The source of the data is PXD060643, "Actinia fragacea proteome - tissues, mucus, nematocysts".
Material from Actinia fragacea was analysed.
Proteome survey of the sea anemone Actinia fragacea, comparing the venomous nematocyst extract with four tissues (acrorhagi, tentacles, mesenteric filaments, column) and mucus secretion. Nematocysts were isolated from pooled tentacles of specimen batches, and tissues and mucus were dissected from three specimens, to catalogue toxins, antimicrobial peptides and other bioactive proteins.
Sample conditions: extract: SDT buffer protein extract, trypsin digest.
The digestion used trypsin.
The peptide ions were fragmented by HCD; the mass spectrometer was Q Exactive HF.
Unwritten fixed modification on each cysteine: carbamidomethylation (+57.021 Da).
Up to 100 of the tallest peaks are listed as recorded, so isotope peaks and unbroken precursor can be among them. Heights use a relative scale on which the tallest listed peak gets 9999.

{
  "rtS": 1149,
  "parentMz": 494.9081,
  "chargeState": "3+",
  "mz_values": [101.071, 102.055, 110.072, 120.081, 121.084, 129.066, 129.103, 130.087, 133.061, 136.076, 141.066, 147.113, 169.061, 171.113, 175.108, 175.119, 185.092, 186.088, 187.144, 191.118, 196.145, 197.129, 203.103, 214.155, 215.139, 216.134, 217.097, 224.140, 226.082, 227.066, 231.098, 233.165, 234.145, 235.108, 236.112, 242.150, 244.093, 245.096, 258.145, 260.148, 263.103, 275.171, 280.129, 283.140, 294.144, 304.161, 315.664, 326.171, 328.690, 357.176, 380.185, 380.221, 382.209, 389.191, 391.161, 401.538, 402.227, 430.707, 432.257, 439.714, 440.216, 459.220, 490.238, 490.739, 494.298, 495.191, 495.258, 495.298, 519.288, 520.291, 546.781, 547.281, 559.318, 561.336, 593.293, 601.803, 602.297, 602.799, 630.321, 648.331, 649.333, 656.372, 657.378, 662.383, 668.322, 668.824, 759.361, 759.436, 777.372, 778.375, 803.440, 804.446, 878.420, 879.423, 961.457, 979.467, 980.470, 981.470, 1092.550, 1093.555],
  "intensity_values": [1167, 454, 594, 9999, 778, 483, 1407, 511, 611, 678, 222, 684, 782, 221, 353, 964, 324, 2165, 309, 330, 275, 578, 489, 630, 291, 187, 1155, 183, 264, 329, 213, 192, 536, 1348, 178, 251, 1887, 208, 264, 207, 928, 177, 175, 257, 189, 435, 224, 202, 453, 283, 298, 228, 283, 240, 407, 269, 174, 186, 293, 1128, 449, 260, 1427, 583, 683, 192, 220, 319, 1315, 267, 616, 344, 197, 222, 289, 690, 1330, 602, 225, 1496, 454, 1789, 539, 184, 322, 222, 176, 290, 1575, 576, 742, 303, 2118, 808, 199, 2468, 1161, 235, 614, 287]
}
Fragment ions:
imm(Q)	101.071
imm(E)	102.055
imm(F)	120.081
imm(F) isotope	121.084
int TT-CO	175.108
y1	175.119
int TT-H2O	185.092
int LT-CO	187.144
int LT-H2O	197.129
int TT	203.103
int QL-CO	214.155
int LT	215.139
int SK	216.134
int TE	231.098
a2	235.108
a2 isotope	236.112
int QL	242.150
int DQ	244.093
int DQ isotope	245.096
int KE	258.145
y4^2+	260.148
b2	263.103
y2	304.161
y5-H2O^2+	315.664
int DQL	357.176
y6-H2O^2+	380.185
y6^2+	389.191
b3	391.161
y7-H2O^2+	430.707
y3	432.257
y7^2+	439.714
y7^2+ isotope	440.216
y8^2+	490.238
y8^2+ isotope	490.739
y4	519.288
y4 isotope	520.291
y9^2+	546.781
y9^2+ isotope	547.281
y10-H2O^2+	601.803
y10-NH3^2+	602.297
y10-NH3^2+ isotope	602.799
y5-H2O	630.321
y5	648.331
y5 isotope	649.333
y11^2+	668.322
y11^2+ isotope	668.824
y6-H2O	759.361
y6	777.372
y6 isotope	778.375
y7	878.420
y7 isotope	879.423
y8-H2O	961.457
y8	979.467
y8 isotope	980.470
y8 2nd isotope	981.470
y9	1092.550
y9 isotope	1093.555
Proposed sequence: FDQLTTEESKER
Assignment confidence: secure, 99%
Modifications: none
Chemical formula: C62H99N17O25
Precursor error: +1.8 ppm
Bond coverage: 11 of 11
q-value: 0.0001
Source protein: Reticulocalbin-3 (LOC116296008, A0A6P8HWS6)
Position in protein: 64-75